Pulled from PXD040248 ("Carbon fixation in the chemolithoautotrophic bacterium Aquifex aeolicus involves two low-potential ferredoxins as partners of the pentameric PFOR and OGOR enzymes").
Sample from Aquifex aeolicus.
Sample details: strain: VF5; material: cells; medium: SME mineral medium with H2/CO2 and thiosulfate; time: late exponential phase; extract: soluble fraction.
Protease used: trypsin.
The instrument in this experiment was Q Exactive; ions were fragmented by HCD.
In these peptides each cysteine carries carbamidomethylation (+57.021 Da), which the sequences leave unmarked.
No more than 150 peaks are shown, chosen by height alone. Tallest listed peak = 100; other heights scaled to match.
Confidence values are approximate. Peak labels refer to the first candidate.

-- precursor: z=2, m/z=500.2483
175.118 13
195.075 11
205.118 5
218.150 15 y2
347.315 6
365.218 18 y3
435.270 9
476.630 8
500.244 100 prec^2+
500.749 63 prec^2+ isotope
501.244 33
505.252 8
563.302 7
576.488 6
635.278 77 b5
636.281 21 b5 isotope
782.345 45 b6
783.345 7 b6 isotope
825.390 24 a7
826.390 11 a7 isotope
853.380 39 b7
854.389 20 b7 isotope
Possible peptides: {"FRSEDFAK": 0.90}
Mods: none | Molecular formula: C45H66N12O14 | Share of listed intensity explained: 81% | Backbone bonds with an ion: 3 of 7